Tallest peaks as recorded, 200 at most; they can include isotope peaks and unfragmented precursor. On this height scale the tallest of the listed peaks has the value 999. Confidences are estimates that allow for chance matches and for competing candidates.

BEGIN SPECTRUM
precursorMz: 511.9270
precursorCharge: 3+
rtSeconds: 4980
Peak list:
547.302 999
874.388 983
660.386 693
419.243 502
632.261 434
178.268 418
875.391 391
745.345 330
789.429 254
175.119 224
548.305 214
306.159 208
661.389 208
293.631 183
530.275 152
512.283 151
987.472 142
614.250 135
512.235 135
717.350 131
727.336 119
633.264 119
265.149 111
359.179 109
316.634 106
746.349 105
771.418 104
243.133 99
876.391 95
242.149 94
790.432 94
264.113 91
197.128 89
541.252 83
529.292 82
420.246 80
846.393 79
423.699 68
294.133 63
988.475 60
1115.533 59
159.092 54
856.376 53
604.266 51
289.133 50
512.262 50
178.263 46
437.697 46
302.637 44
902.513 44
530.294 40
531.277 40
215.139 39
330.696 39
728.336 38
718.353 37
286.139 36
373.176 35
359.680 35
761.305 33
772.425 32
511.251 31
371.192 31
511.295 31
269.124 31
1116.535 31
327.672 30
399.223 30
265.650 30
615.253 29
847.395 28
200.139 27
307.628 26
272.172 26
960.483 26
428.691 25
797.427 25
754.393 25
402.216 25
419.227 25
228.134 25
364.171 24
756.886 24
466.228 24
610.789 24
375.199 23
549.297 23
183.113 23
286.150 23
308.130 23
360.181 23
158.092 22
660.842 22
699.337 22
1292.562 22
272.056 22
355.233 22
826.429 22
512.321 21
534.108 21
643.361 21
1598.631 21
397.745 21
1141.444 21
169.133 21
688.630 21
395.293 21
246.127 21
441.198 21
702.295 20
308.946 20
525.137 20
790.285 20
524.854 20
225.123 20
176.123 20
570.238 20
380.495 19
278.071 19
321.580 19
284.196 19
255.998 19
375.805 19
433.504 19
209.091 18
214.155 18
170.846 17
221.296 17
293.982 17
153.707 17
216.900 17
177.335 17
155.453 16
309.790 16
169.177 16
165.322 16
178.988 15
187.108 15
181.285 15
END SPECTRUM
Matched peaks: 158.09 (y1-NH3), 159.09 (imm. W), 175.12 (y1), 176.12 (y1 isotope), 214.16 (IQ-CO internal), 215.14 (LE-CO internal), 225.12 (LE-H2O internal), 242.15 (IQ internal), 243.13 (LE internal), 269.12 (b2-NH3), 286.15 (b2), 289.13 (y2-NH3), 306.16 (y2), 307.63 (b4-H2O++), 316.63 (b4++), 330.70 (y5++), 355.23 (IQI internal), 364.17 (b5-H2O++), 371.19 (EIQ internal), 373.18 (b5++), 402.22 (y3-NH3), 419.24 (y3), 420.25 (y3 isotope), 428.69 (b6-H2O++), 437.70 (b6++), 529.29 (y4-H2O), 530.28 (y4-NH3), 530.29 (y4-H2O isotope), 531.28 (y4-NH3 isotope), 547.30 (y4), 548.31 (y4 isotope), 604.27 (a4), 614.25 (b4-H2O), 615.25 (b4-H2O isotope), 632.26 (b4), 633.26 (b4 isotope), 643.36 (y5-NH3), 660.39 (y5), 661.39 (y5 isotope), 717.35 (a5), 718.35 (a5 isotope), 727.34 (b5-H2O), 728.34 (b5-H2O isotope), 745.35 (b5), 746.35 (b5 isotope), 771.42 (y6-H2O), 772.43 (y6-H2O isotope), 789.43 (y6), 790.43 (y6 isotope), 846.39 (a6), 847.40 (a6 isotope), 856.38 (b6-H2O), 874.39 (b6), 875.39 (b6 isotope), 876.39 (b6 2nd isotope), 902.51 (y7), 987.47 (b7), 988.48 (b7 isotope), 1115.53 (b8), 1116.54 (b8 isotope)
Peptide: ERWC[Carbamidomethyl]LEIQIMR (prob. 99%)
Modified residues: carbamidomethylation on C4
Molecular formula: C66H108N20O18S2
Explained intensity: 73%
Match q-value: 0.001
Protein match: Inhibitor of nuclear factor kappa-B kinase subunit beta (IKBKB, O14920)
Species: Homo sapiens
Order taken from the database: E1-R2, W3-C4

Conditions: Sample from Homo sapiens. Recorded for this sample: material: recombinant IKKbeta with IkBalpha peptide. For digestion, trypsin was used. MS instrument: Orbitrap Fusion Lumos.